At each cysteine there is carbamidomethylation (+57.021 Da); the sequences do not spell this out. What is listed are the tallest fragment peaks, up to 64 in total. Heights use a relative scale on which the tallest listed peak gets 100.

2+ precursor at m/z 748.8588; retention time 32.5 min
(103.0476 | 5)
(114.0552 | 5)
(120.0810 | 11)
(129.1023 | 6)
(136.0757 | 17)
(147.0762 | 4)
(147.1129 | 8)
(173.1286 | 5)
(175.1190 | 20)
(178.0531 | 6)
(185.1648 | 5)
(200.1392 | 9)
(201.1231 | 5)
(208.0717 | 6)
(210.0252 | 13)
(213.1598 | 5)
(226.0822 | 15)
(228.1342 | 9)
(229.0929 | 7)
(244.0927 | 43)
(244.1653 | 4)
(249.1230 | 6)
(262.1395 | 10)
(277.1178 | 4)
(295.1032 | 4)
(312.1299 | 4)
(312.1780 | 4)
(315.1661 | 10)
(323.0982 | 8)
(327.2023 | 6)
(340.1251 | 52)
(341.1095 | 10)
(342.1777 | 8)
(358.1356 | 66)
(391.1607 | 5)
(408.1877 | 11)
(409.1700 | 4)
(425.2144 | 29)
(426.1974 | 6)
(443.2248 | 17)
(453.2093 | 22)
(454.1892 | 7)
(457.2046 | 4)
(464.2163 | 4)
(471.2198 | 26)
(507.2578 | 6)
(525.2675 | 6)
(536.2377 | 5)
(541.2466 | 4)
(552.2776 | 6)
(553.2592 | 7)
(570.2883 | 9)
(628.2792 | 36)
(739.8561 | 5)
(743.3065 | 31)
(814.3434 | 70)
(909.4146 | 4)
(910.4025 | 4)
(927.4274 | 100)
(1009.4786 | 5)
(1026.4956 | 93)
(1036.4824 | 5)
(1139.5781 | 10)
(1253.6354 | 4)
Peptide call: ENNIVLADSDNHR (99%)
PTMs: none; Elemental formula: C60H97N21O24; Mass error: +1.0 ppm; Backbone bonds with an ion: 10 of 12; Species: Porites lobata; Observed mass: 1495.703 Da
Fragment matches:
- y8, 927.43
- y9, 1026.50
- y7, 814.34
- b3, 358.14
- b3-H2O, 340.13
- b2, 244.09
- y5, 628.28
- y6, 743.31
- b4, 471.22
- b4-H2O, 453.21
- y1, 175.12
- a4, 443.22
- b2-H2O, 226.08
- b3-NH3, 341.11
- y10, 1139.58
- int NI-CO, 200.14
- int NI, 228.13
- b5, 570.29
- int NNI, 342.18
- b5-NH3, 553.26
- int NN, 229.09
- b4-NH3, 454.19
- int NIV, 327.20
- b5-H2O, 552.28
- prec-H2O 2+, 739.86
- int IV, 213.16
- y9-NH3, 1009.48
- int IV-CO, 185.16
- y8-NH3, 910.40
- y2, 312.18
- y4, 541.25
- y8 2+, 464.22
- y8-H2O, 909.41

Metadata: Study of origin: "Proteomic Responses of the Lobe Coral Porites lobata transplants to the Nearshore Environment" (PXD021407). Organism(s): Porites lobata. Conditions of this sample: material: coral fragment; extract: host S9 post-mitochondrial protein fraction, tryptic digest. Digestion enzyme: trypsin. Instrument: Q Exactive, HCD.